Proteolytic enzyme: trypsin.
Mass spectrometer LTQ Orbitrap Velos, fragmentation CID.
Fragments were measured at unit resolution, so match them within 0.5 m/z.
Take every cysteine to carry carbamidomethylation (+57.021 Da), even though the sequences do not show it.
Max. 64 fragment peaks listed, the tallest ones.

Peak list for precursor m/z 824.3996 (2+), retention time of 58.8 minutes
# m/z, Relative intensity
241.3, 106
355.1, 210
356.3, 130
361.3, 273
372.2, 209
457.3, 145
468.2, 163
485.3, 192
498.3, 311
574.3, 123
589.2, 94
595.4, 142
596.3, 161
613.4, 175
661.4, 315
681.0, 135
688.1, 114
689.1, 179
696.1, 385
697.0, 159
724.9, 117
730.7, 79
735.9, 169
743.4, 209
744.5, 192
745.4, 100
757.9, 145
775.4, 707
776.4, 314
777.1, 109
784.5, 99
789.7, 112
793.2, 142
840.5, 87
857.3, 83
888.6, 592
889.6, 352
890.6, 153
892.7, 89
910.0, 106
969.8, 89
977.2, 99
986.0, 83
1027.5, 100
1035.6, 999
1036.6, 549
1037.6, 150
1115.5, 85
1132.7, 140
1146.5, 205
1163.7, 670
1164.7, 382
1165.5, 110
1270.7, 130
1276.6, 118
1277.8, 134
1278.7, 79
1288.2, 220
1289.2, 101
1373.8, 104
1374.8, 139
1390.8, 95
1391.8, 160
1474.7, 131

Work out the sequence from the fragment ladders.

Precursor (2+) at m/z 824.3996: neutral mass 1646.785 Da.

For the y series, read from the C-terminus and start from water plus a proton (19.018):
y2 361.3: +342.3 = a gap (could be R + W, in either order)
y3 498.3: +137.0 = H
y4 661.4: +163.1 = Y
y5 775.4: +114.0 = N
y6 888.6: +113.2 = L/I
y7 1035.6: +147.0 = F
y8 1163.7: +128.1 = K/Q
y9 1276.6: +112.9 = L/I
y10 1390.8: +114.2 = N
From: last y ion; to: whole peptide (MH+); difference: 257.0 = a gap (could be A + W, or C(+57.02) + P, or E + K/Q, or R + T, in either order)

We read the b series from the N-terminus, starting from a proton (1.007):
b(n) 372.2: +371.2 = a stretch that the mass alone does not identify
b(n) 485.3: +113.1 = L/I
b(n) 613.4: +128.1 = K/Q

These singly charged ions give only part of the sequence: [257.0 Da]NL(K/Q)FLNYH[342.3 Da]. L = Leu or Ile.

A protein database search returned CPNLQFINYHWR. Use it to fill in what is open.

257.0 = C(cam)P (calculated 257.083)
342.3 = WR (calculated 342.180)
Whole peptide: calculated 1646.778 Da, measured 1646.785.

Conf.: 0.99
Ions assigned:
  355.1 b3-NH3
  361.3 y2
  372.2 b3
  457.3 a4
  485.3 b4
  498.3 y3
  595.4 b5-H2O
  596.3 b5-NH3
  613.4 b5
  661.4 y4
  696.1 y10²⁺
  743.4 b6-NH3
  775.4 y5
  776.4 y5 iso1
  888.6 y6
  889.6 y6 iso1
  1035.6 y7
  1036.6 y7 iso1
  1132.7 b9-H2O
  1163.7 y8
  1164.7 y8 iso1
  1270.7 b10-NH3
  1276.6 y9
  1373.8 y10-NH3
  1390.8 y10